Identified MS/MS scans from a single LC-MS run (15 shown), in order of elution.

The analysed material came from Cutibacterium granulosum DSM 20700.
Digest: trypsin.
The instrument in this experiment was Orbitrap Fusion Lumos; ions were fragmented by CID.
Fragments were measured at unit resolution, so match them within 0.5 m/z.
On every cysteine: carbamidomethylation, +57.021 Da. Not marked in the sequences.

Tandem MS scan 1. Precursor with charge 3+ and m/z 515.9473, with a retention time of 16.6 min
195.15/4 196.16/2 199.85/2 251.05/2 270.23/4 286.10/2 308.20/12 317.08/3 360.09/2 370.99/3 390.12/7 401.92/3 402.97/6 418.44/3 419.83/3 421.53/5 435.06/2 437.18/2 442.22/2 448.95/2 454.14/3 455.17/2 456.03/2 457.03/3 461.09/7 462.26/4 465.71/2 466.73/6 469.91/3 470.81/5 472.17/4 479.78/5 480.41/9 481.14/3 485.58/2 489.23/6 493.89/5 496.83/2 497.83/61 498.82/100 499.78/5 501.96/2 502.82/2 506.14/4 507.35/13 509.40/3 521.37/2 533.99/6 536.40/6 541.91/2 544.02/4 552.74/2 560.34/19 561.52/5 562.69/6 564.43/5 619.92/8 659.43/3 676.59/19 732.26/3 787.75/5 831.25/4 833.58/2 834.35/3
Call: GHIITNNHVVAGASR
Match probability: 0.99
Other possibilities: none
Theoretical neutral mass: 1544.8172 Da
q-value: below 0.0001
Species: Cutibacterium granulosum
What each peak is: {"195.15": "b2+", "308.20": "b3+", "560.34": "y6+", "561.52": "y6+ iso1", "659.43": "y7+", "676.59": "y13++"}

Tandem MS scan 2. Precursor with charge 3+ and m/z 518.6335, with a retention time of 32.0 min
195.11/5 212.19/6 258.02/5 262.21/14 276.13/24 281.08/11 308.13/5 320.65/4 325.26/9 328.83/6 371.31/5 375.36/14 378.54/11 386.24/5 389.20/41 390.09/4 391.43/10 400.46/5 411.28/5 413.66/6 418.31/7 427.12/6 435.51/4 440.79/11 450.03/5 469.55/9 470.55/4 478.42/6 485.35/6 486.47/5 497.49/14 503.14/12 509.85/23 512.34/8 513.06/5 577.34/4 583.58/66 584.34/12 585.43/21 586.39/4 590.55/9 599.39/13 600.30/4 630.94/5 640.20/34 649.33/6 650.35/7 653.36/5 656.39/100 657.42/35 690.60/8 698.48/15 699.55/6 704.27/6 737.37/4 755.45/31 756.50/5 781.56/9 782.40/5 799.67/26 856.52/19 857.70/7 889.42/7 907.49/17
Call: M(ox)KLPVLTVGSHLSR
Match probability: 0.99
Other possibilities: none
Theoretical neutral mass: 1552.8759 Da
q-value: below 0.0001
Species: Cutibacterium granulosum
What each peak is: {"262.21": "y2+", "276.13": "b2+", "371.31": "b3-H2O+", "375.36": "y3+", "378.54": "y7++", "389.20": "b3+", "390.09": "b3+ iso1", "391.43": "b7-H2O++", "400.46": "b7++", "440.79": "b8-H2O++", "478.42": "b9++", "485.35": "y9++", "512.34": "y4+", "583.58": "y11++", "585.43": "b5+", "586.39": "b5+ iso1", "590.55": "b11++", "599.39": "y5+", "600.30": "y5+ iso1", "640.20": "y12++", "656.39": "y6+", "657.42": "y6+ iso1", "690.60": "b13++", "698.48": "b6+", "699.55": "b6+ iso1", "755.45": "y7+", "756.50": "y7+ iso1", "781.56": "b7-H2O+", "782.40": "b7-H2O+ iso1", "799.67": "b7+", "856.52": "y8+", "857.70": "y8+ iso1"}

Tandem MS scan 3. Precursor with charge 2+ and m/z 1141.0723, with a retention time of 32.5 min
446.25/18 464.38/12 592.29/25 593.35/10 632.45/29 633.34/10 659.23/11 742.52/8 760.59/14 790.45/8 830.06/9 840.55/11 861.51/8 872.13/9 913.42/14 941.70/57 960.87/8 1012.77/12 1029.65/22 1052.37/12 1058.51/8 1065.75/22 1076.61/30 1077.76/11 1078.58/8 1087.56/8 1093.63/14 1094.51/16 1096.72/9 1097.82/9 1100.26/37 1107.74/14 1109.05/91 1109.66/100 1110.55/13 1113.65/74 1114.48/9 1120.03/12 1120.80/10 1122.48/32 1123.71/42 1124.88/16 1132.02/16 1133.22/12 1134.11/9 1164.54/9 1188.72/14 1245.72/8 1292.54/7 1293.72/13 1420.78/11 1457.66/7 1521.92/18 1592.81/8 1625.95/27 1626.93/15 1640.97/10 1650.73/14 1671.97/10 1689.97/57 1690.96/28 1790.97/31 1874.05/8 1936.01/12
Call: KGSAFTPATQQAGGM(ox)TVSVVGDR
Match probability: 0.99
Other possibilities: none
Theoretical neutral mass: 2280.1168 Da
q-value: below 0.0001
What each peak is: {"446.25": "y4+", "592.29": "b6+", "593.35": "b6+ iso1", "632.45": "y6+", "633.34": "y6+ iso1", "742.52": "b8-H2O+", "760.59": "b8+", "861.51": "b9+", "1076.61": "y11-NH3+ or y22++", "1093.63": "y11+", "1132.02": "parent-H2O++", "1164.54": "y12+", "1188.72": "b12+", "1245.72": "b13+", "1292.54": "y13+", "1420.78": "y14+", "1521.92": "y15+", "1592.81": "y16+", "1671.97": "y17-H2O+", "1689.97": "y17+", "1690.96": "y17+ iso1", "1790.97": "y18+"}

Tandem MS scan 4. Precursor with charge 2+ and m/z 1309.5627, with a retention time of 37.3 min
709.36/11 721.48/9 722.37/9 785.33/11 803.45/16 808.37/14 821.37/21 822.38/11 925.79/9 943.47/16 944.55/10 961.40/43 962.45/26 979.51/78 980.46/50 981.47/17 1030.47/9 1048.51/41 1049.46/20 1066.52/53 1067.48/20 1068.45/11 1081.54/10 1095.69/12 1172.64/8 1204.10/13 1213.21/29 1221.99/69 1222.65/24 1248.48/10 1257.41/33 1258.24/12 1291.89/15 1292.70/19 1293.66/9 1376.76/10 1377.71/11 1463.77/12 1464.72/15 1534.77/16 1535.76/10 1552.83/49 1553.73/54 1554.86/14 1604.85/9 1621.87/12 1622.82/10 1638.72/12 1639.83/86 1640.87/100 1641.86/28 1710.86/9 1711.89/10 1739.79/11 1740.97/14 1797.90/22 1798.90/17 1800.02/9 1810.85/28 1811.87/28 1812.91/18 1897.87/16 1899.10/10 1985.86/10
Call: ASSAGSDSSASASPESSATTASSTADAVAS
Match probability: 0.90
Other possibilities: none
Theoretical neutral mass: 2617.1111 Da
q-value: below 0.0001
Species: Cutibacterium granulosum
What each peak is: {"721.48": "y8+", "722.37": "a9+", "803.45": "b10-H2O+", "808.37": "y9+", "821.37": "b10+", "822.38": "b10+ iso1", "961.40": "b12-H2O+", "962.45": "b12-H2O+ iso1", "979.51": "b12+", "1048.51": "b13-H2O+", "1049.46": "b13-H2O+ iso1", "1066.52": "b13+", "1067.48": "b13+ iso1", "1081.54": "y12+", "1222.65": "y14-NH3+", "1292.70": "b15+", "1293.66": "b15+ iso1", "1534.77": "y17-H2O+", "1535.76": "y17-H2O+ iso1", "1552.83": "y17+", "1553.73": "y17+ iso1", "1638.72": "b19+", "1639.83": "y18+", "1640.87": "y18+ iso1", "1710.86": "y19+", "1739.79": "b20+", "1740.97": "b20+ iso1", "1797.90": "y20+", "1798.90": "y20+ iso1", "1810.85": "b21+", "1811.87": "b21+ iso1", "1897.87": "b22+"}

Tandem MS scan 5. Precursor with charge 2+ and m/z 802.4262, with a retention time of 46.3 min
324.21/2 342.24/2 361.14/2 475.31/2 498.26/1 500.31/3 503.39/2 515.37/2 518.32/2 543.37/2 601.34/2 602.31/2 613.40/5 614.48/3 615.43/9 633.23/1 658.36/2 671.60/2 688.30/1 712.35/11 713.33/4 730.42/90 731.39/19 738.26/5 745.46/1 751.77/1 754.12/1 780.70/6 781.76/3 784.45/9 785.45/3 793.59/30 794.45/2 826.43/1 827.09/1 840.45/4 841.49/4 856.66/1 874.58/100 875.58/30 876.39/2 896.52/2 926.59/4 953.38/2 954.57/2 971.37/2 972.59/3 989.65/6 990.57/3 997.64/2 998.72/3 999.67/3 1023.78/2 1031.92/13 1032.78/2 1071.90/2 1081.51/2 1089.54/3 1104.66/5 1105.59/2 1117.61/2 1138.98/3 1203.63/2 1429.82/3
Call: ELTRDDPYVNILR
Match probability: 0.99
Other possibilities: none
Theoretical neutral mass: 1602.8366 Da
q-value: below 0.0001
What each peak is: {"500.31": "b4+", "515.37": "y4+", "614.48": "y5+", "615.43": "b5+", "712.35": "b6-H2O+", "730.42": "b6+", "731.39": "b6+ iso1", "793.59": "parent-H2O++", "874.58": "y7+", "875.58": "y7+ iso1", "989.65": "y8+", "990.57": "b8+", "1089.54": "b9+", "1104.66": "y9+", "1105.59": "y9+ iso1", "1203.63": "b10+", "1429.82": "b12+"}

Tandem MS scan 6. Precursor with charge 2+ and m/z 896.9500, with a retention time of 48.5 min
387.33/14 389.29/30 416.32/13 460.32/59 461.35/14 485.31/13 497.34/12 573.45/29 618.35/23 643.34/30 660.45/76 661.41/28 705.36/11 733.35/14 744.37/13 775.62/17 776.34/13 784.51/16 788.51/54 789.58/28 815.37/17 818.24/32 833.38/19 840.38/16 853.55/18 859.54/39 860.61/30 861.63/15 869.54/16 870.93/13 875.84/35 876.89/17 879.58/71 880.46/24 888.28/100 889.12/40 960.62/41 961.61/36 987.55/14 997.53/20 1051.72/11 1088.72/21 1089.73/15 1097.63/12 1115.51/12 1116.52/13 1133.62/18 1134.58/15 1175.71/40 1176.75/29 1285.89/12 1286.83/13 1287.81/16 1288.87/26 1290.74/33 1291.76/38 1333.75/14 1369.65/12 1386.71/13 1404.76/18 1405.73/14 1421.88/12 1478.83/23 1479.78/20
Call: TGGVGMDSQTAQSLATLR
Match probability: 0.99
Other possibilities: none
Theoretical neutral mass: 1791.8785 Da
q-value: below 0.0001
What each peak is: {"389.29": "y3+", "460.32": "y4+", "461.35": "y4+ iso1", "485.31": "b6-H2O+", "573.45": "y5+", "618.35": "b7+", "660.45": "y6+", "661.41": "y6+ iso1", "705.36": "b8+", "788.51": "y7+", "815.37": "b9-H2O+", "818.24": "y16++", "833.38": "b9+", "859.54": "y8+", "888.28": "parent-H2O++", "960.62": "y9+", "987.55": "b11-H2O+", "1088.72": "y10+", "1089.73": "y10+ iso1", "1115.51": "b12-H2O+", "1116.52": "b12-NH3+", "1133.62": "b12+", "1134.58": "b12+ iso1", "1175.71": "y11+", "1176.75": "y11+ iso1", "1290.74": "y12+", "1333.75": "b14+", "1386.71": "b15-H2O+", "1404.76": "b15+", "1405.73": "b15+ iso1", "1421.88": "y13+", "1478.83": "y14+", "1479.78": "y14+ iso1"}

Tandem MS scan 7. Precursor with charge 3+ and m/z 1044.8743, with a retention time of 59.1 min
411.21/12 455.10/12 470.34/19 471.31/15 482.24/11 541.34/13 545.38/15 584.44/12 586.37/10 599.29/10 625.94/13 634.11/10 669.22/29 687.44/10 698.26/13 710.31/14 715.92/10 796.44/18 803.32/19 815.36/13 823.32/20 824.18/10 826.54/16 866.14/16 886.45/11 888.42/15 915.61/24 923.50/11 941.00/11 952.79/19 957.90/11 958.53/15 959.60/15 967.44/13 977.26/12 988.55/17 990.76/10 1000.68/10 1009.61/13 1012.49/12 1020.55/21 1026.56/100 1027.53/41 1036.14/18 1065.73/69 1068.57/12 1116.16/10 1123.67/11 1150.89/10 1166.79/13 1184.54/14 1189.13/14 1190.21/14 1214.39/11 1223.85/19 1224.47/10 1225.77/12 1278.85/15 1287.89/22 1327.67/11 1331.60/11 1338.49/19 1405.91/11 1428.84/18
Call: EM(ox)PNAQGGTTPGGIISAEAPIHVSNVQLVTK
Match probability: 0.90
Other possibilities: none
Theoretical neutral mass: 3131.5921 Da
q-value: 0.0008
Species: Cutibacterium granulosum
What each peak is: {"687.44": "y6+", "803.32": "y15++", "888.42": "y8+", "988.55": "y19++", "1065.73": "y21++", "1116.16": "y22++", "1166.79": "y23++ or b24++", "1214.39": "b13+", "1223.85": "y25++ or b25++", "1287.89": "y26++", "1327.67": "b14+", "1405.91": "y13+", "1428.84": "y29++"}

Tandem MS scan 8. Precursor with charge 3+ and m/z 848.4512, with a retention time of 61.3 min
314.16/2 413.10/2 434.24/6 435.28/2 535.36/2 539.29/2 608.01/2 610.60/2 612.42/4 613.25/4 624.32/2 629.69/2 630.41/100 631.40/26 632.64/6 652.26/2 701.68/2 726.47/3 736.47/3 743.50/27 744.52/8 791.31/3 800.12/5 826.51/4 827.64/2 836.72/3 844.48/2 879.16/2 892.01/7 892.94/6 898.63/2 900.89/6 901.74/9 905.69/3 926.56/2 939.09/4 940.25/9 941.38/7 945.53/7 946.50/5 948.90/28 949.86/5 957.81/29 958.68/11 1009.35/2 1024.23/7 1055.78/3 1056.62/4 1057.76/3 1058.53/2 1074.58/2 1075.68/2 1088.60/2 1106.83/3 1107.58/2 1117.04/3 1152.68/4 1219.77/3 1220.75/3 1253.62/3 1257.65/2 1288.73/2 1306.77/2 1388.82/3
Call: SLAAHLTPDTVISYETTLPVGTTR
Match probability: 0.90
Other possibilities: none
Theoretical neutral mass: 2542.3279 Da
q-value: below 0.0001
Species: Cutibacterium granulosum
What each peak is: {"434.24": "y4+", "435.28": "y4+ iso1", "612.42": "y6-H2O+", "630.41": "y6+", "631.40": "y6+ iso1", "743.50": "y7+", "744.52": "y7+ iso1", "800.12": "b15++", "826.51": "y8-H2O+", "827.64": "y8-H2O+ iso1", "900.89": "b17++", "945.53": "y9+", "946.50": "y9+ iso1", "957.81": "b18++", "1055.78": "b20++", "1056.62": "y10-H2O+", "1306.77": "b13+"}

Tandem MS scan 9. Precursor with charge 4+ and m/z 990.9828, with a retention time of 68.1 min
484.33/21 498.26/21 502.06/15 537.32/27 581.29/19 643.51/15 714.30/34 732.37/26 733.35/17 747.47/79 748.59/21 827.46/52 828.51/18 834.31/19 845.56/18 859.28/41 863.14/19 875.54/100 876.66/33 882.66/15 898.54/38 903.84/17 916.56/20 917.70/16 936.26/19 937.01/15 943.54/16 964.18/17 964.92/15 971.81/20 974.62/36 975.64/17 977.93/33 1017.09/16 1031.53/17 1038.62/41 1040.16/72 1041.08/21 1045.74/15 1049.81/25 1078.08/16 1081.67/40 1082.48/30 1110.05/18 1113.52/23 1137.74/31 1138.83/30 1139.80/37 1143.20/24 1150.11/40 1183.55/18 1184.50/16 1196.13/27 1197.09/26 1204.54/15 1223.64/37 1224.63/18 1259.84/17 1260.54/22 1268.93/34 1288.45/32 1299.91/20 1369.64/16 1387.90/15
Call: IATETTDLADGDLAALNNSFGFGGHNVTLAFTNQHATR
Match probability: 0.90
Other possibilities: none
Theoretical neutral mass: 3959.9038 Da
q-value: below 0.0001
Species: Cutibacterium granulosum
What each peak is: {"484.33": "y4+", "498.26": "b5-H2O+", "714.30": "b7-H2O+", "732.37": "b7+", "827.46": "y7+", "828.51": "y7+ iso1", "845.56": "b8+", "882.66": "y25+++", "898.54": "b9-H2O+", "916.56": "b9+", "936.26": "y17++", "974.62": "y8+", "975.64": "y8+ iso1", "977.93": "y28+++", "1031.53": "b10+", "1081.67": "y20++", "1259.84": "y11+ or y36+++", "1369.64": "b14-H2O+"}

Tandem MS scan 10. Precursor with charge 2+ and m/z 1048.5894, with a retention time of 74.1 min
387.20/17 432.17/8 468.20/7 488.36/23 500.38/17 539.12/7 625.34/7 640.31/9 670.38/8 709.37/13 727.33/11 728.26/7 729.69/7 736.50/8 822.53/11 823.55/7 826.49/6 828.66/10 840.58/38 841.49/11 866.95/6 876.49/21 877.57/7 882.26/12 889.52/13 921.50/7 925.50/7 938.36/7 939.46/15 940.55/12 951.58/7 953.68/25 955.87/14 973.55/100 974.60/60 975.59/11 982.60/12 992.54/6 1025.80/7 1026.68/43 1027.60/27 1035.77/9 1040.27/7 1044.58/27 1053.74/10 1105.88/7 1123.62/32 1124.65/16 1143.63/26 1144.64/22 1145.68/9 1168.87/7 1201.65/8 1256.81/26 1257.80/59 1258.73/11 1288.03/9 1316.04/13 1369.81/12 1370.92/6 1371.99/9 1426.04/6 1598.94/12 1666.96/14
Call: LGEQADLILVAPTTADLLSR
Match probability: 0.90
Other possibilities: none
Theoretical neutral mass: 2095.1525 Da
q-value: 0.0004
Species: Cutibacterium granulosum
What each peak is: {"488.36": "y4+", "709.37": "b7-H2O+", "727.33": "b7+", "822.53": "b8-H2O+", "840.58": "b8+", "841.49": "b8+ iso1", "876.49": "y8+", "877.57": "y8+ iso1", "925.50": "a9+", "953.68": "b9+", "973.55": "y9+", "974.60": "y9+ iso1", "1044.58": "y10+", "1123.62": "b11+", "1124.65": "b11+ iso1", "1143.63": "y11+", "1144.64": "y11+ iso1", "1256.81": "y12+", "1369.81": "y13+", "1370.92": "y13+ iso1"}

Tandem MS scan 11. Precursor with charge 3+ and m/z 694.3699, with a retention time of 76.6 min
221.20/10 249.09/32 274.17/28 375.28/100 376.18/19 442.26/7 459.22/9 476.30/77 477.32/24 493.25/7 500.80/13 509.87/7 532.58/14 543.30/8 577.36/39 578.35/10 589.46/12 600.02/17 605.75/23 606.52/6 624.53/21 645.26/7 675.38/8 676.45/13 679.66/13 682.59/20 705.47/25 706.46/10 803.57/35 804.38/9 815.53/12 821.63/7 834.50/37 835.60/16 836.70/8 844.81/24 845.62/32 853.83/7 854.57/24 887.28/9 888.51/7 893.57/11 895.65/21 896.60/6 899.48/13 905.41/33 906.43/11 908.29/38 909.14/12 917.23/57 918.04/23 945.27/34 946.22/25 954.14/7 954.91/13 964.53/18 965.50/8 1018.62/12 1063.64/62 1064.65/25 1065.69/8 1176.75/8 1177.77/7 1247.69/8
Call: FTPISEFAAVLAEQTTTVR
Match probability: 0.99
Other possibilities: none
Theoretical neutral mass: 2080.0841 Da
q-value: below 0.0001
What each peak is: {"221.20": "a2+", "249.09": "b2+", "274.17": "y2+", "375.28": "y3+", "376.18": "y3+ iso1", "442.26": "b4-NH3+", "459.22": "b4+", "476.30": "y4+", "477.32": "y4+ iso1", "500.80": "y9-H2O++", "509.87": "y9++", "532.58": "b10++", "577.36": "y5+", "578.35": "y5+ iso1", "624.53": "b12++", "675.38": "b6+", "705.47": "y6+", "706.46": "y6+ iso1", "803.57": "b15++", "834.50": "y7+", "835.60": "y7+ iso1", "853.83": "b16++", "893.57": "b8+", "895.65": "b17-H2O++", "905.41": "y8+", "906.43": "y8+ iso1", "917.23": "y17++", "945.27": "b18-H2O++", "954.14": "b18++", "964.53": "b9+", "965.50": "b9+ iso1", "1018.62": "y9+", "1063.64": "b10+", "1064.65": "b10+ iso1", "1176.75": "b11+", "1177.77": "b11+ iso1", "1247.69": "b12+"}

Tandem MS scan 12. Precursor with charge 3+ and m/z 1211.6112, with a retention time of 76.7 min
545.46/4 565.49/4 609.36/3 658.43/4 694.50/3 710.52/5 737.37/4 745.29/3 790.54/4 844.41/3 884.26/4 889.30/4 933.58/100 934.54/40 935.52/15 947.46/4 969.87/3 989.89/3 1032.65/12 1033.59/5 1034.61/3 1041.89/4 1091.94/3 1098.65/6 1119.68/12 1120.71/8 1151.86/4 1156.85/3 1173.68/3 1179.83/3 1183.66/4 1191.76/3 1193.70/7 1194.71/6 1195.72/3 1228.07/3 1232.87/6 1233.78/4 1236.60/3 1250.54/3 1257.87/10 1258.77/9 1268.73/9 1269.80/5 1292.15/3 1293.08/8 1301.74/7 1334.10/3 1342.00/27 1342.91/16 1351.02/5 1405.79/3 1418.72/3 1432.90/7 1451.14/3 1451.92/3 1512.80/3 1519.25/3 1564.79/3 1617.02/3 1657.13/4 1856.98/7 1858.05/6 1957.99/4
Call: EIGVVVLGDSEGIDEGSTVTGTGEVLSVPVGDGYLGR
Match probability: 0.90
Other possibilities: none
Theoretical neutral mass: 3631.8105 Da
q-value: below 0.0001
Species: Cutibacterium granulosum
What each peak is: {"565.49": "y5+", "710.52": "b7+", "737.37": "y7+", "933.58": "y9+", "934.54": "y9+ iso1", "1032.65": "y10+", "1033.59": "y10+ iso1", "1098.65": "b11+", "1119.68": "y11+", "1120.71": "y11+ iso1", "1151.86": "b24++", "1232.87": "y12+", "1233.78": "y12+ iso1", "1257.87": "b26++", "1268.73": "b13+", "1269.80": "b13+ iso1", "1342.00": "b28-H2O++", "1512.80": "b15+", "1856.98": "b19+", "1957.99": "b20+"}

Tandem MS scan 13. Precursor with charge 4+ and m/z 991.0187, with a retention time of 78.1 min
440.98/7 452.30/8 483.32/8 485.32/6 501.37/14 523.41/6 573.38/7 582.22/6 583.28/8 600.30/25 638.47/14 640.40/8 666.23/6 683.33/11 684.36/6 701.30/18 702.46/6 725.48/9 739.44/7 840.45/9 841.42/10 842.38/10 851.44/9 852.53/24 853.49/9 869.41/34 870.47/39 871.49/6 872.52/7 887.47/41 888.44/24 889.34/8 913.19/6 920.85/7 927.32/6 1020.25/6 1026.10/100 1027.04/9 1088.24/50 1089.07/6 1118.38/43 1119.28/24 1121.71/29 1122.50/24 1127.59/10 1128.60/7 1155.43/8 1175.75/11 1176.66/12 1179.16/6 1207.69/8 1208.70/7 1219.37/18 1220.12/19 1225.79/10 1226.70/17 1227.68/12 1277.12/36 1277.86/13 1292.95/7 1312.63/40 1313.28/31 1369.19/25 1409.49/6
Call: DSLNAVTWPAAVIADSDPDAVIATVTADHIIRPVSGFR
Match probability: 0.90
Other possibilities: none
Theoretical neutral mass: 3960.0381 Da
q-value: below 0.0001
Species: Cutibacterium granulosum
What each peak is: {"483.32": "b5-H2O+", "501.37": "b5+", "582.22": "b6-H2O+", "583.28": "b6-NH3+", "600.30": "b6+", "683.33": "b7-H2O+", "701.30": "b7+", "702.46": "b7+ iso1", "869.41": "b8-H2O+ or y25-H2O+++", "870.47": "y16++ or b8-NH3+", "887.47": "b8+", "888.44": "b8+ iso1", "927.32": "y17++", "1118.38": "y21++", "1175.75": "y22++", "1207.69": "b12-H2O+", "1219.37": "y23++", "1225.79": "b12+", "1277.12": "y24++", "1312.63": "y25++", "1369.19": "y26++"}

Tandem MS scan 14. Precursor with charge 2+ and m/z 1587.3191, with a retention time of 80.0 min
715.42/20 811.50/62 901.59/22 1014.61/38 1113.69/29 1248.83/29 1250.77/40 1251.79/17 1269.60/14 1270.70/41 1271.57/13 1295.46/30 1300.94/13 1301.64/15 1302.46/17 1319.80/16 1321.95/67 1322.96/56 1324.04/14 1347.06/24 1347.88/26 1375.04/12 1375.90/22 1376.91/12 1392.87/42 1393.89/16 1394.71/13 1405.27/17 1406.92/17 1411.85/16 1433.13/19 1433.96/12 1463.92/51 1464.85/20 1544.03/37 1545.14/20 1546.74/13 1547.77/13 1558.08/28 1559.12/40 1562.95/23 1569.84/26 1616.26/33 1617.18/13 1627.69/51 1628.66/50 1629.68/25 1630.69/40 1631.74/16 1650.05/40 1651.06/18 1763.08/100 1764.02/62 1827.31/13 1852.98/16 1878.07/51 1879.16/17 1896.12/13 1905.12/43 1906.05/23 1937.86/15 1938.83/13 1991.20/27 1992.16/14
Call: GVANQDLTAELALDLSVAAAHVLGEAGAFGHR
Match probability: 0.90
Other possibilities: none
Theoretical neutral mass: 3172.6265 Da
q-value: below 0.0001
Species: Cutibacterium granulosum
What each peak is: {"715.42": "y7+", "901.59": "y9+", "1014.61": "y10+", "1113.69": "y11+", "1250.77": "y12+", "1251.79": "y12+ iso1", "1295.46": "y26++", "1321.95": "y13+", "1322.96": "y13+ iso1", "1375.90": "y14-NH3+", "1376.91": "y14-NH3+ iso1", "1392.87": "y14+", "1411.85": "b14+", "1463.92": "y15+", "1464.85": "y15+ iso1", "1559.12": "y31++", "1562.95": "y16+", "1650.05": "y17+", "1651.06": "y17+ iso1", "1763.08": "y18+", "1764.02": "y18+ iso1", "1852.98": "b19+", "1878.07": "y19+", "1879.16": "y19+ iso1", "1896.12": "a20+", "1991.20": "y20+", "1992.16": "y20+ iso1"}

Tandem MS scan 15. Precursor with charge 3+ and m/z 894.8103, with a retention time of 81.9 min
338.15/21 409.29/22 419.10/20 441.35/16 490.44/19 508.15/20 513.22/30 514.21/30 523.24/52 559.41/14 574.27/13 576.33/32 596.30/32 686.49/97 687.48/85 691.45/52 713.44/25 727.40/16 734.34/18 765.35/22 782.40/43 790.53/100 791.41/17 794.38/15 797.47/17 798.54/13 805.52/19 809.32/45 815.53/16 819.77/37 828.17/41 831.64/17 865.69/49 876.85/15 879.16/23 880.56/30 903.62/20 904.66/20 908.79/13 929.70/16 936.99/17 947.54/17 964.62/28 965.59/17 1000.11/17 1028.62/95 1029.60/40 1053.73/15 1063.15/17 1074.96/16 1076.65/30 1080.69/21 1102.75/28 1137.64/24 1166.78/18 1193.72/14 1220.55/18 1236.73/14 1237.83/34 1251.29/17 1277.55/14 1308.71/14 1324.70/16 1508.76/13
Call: (pyro)-QLLANYQDVPQTLIQAIVDSNTVR
Match probability: 0.90
Other possibilities: none
Theoretical neutral mass: 2681.4024 Da
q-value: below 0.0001
What each peak is: {"409.29": "b4+", "559.41": "y5-NH3+", "576.33": "y5+", "686.49": "b6+", "691.45": "y6+", "734.34": "b13++", "790.53": "y7+", "791.41": "y7+ iso1", "797.47": "b7-NH3+", "828.17": "y15++", "903.62": "y8+", "1028.62": "b9+", "1029.60": "b9+ iso1", "1080.69": "y19++", "1102.75": "y10+", "1137.64": "y20++", "1236.73": "b11-NH3+"}